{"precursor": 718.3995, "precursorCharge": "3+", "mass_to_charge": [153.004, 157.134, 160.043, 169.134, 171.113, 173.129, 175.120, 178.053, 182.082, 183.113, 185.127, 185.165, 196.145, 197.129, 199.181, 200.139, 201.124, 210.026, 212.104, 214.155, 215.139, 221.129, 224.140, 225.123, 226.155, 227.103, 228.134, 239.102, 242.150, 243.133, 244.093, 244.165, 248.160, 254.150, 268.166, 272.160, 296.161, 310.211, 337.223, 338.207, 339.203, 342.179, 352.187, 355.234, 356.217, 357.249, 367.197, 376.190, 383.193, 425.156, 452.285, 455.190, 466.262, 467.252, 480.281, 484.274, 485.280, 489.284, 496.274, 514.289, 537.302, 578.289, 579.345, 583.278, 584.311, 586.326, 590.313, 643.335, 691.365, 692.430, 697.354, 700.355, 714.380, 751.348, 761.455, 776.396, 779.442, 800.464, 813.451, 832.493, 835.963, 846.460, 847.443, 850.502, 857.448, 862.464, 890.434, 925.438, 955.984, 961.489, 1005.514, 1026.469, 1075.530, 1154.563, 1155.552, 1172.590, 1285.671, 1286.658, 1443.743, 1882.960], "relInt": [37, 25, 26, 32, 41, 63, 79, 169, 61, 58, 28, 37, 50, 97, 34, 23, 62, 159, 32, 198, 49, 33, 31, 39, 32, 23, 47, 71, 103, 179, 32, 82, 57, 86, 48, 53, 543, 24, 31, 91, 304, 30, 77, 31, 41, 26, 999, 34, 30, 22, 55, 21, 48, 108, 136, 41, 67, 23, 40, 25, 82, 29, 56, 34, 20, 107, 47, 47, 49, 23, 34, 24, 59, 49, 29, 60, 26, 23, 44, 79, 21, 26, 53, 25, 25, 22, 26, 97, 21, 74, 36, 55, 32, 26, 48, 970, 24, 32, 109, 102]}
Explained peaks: y2 +TK = 248.160; y5 +ENV = 590.313; y7 +QK = 846.460; y8 +D = 961.489; y9 +N = 1075.530; y10 +P = 1172.590; y11 +L = 1285.671; y11(2+) = 643.335; y13 +SA = 1443.743; b2 +QI = 242.150; b3 +L = 355.234; b4 +E = 484.274; y10-H2O = 1154.563; y10-NH3 = 1155.552; y10-NH3(2+) = 578.289; b2-H2O = 224.140; b2-NH3 = 225.123; b3-H2O = 337.223; b3-NH3 = 338.207; b4-H2O = 466.262; b4-NH3 = 467.252; b5-H2O = 579.345; b6-H2O = 692.430; b8-H2O = 850.502; a2 = 214.155; int. LSA-H2O = 254.150; int. LSA = 272.160; int. ILE = 356.217; int. PNDQ = 455.190; int. PNDQK = 583.278
Proposed peptide: QILEILSALPNDQKENVTK, 99%
Elemental formula: C94H161N25O32
Calculated mass: 2152.1739 Da
Share of listed intensity explained: 32%
Bond coverage: 11 of 18
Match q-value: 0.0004
Measured neutral mass: 2152.177 Da
Order not shown by the fragments: Q1-I2, S7-A8, Q13-K14, E15-V17, T18-K19

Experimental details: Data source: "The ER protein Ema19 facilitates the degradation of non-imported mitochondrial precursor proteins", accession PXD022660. The study's record names Chlamydomonas reinhardtii and Saccharomyces cerevisiae. Yeast grown in full glucose medium, glass-bead lysis, GFP-Trap pull-down, on-bead trypsin digest, C18 stage tips; 30 cm C18 column, 90 min gradient, Q Exactive HF, data-dependent top15 HCD. Sample conditions: material: cell lysate; medium: full medium with 2% glucose; extract: GFP-Trap co-immunoprecipitation, on-bead tryptic digest. Protease: trypsin. Data acquired on Q Exactive HF. Note that fragments of known charge are reported as if singly charged.